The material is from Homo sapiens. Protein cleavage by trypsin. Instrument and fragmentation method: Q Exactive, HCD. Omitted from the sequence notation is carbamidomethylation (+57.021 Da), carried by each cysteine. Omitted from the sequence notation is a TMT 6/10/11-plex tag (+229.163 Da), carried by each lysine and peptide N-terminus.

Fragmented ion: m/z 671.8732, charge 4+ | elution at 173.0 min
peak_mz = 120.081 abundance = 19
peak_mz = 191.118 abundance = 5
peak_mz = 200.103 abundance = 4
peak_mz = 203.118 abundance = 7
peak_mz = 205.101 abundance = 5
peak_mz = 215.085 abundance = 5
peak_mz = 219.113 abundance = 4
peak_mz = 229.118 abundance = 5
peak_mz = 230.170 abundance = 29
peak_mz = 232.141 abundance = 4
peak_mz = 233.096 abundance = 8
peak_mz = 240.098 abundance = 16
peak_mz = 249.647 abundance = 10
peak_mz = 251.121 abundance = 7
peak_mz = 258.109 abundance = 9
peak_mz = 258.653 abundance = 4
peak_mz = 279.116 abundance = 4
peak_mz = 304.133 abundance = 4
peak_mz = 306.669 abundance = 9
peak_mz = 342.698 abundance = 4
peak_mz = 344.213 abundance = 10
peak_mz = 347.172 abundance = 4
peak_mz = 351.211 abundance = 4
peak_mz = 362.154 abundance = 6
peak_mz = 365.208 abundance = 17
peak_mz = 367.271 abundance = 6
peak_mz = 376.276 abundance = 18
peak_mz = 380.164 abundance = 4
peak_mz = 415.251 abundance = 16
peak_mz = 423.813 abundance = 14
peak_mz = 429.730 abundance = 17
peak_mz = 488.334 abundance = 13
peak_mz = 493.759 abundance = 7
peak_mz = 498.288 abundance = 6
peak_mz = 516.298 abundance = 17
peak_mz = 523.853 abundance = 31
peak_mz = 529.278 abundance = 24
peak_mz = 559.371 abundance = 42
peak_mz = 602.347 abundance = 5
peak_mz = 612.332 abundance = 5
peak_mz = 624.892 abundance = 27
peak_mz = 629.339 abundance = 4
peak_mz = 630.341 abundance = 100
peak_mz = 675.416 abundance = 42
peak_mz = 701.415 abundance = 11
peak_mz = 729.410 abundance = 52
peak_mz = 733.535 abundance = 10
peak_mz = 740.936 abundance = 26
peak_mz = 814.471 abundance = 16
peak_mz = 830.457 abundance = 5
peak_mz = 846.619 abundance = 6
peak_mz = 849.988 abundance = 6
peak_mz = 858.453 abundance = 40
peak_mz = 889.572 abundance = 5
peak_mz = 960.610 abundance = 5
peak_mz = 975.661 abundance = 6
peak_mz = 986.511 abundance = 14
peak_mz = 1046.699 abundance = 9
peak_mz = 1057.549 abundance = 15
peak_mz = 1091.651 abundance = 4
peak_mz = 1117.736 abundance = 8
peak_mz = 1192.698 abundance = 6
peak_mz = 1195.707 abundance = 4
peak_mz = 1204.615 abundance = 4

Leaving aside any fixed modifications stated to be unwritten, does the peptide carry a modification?
Modifications to report: none.

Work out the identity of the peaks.
  630.341 b4
  729.410 b5
  675.416 y8++
  559.371 y6++
  858.453 b6
  523.853 y5++
  230.170 cleaved tag
  624.892 y7++
  740.936 y9++
  120.081 imm. F
  376.276 y1
  516.298 b3
  240.098 int. EQ-H2O
  415.251 b2
  814.471 y10++
  1057.549 b8
  423.813 y3++
  986.511 b7
  488.334 y4++
  701.415 a5
  733.535 y2
  344.213 b1
  258.109 int. EQ
  1046.699 y5
  233.096 int. MT
  1117.736 y6
  251.121 int. FM-CO
  367.271 y2++
  846.619 y3
  362.154 int. FMT-H2O
  975.661 y4
  849.988 y11++
  498.288 b3-H2O
  205.101 int. MT-CO
  602.347 a4
  612.332 b4-H2O
  215.085 int. MT-H2O
  229.118 int. VE
  830.457 a6
  191.118 int. AF-CO
  200.103 int. QA
  219.113 int. AF
  380.164 int. FMT
  279.116 int. FM
  304.133 int. TMA
  347.172 int. QAF
  1204.615 b9

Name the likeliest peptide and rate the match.
NATNVEQAFMTMAAEIKK
Probability: 0.99